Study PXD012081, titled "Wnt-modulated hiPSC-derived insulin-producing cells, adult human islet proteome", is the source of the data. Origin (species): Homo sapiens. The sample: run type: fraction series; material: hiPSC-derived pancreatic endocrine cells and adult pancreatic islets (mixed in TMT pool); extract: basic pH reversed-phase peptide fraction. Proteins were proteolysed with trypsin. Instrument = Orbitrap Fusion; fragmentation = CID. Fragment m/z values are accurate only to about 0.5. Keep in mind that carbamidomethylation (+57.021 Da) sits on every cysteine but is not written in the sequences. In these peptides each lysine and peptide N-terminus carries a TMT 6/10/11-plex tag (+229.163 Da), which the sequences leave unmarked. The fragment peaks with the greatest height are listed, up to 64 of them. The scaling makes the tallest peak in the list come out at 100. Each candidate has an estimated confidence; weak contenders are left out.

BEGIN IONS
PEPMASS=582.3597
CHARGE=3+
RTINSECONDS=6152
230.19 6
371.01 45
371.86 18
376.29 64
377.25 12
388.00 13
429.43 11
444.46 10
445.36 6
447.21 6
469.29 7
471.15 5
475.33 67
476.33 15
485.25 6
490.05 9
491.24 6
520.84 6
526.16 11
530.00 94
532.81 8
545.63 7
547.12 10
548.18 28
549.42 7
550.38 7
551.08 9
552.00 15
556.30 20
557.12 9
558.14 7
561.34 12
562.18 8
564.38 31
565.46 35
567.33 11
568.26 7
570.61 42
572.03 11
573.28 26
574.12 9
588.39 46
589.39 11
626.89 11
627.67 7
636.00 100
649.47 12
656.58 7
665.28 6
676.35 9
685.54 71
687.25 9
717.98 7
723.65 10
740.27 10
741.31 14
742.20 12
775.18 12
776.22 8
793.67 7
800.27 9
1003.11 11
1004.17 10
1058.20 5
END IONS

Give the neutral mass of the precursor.
The m/z less the proton mass (1.00728), all multiplied by 3, is 1744.057 Da.

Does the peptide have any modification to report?
No, none to report.

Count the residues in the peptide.
Peptide length = 12 residues.

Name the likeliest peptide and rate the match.
NTLELSNGVIVK (near certain, 99%)

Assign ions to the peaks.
{"y(1)+": 376.29, "y(1)+ iso1": 377.25, "b(6)++": 444.46, "y(2)+": 475.33, "y(2)+ iso1": 476.33, "y(8)++ or b(8)++": 530.00, "b(9)-H2O++ or y(3)-H2O+": 570.61, "y(3)+": 588.39, "y(3)+ iso1": 589.39, "b(10)-H2O++": 626.89, "b(10)++": 636.00, "b(11)-H2O++": 676.35, "b(11)++": 685.54, "b(4)+ or y(4)+": 687.25, "b(5)+": 800.27}

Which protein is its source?
Apolipoprotein B-100 (APOB, P04114), residues 2865 to 2876.

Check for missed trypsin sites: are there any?
No site was missed.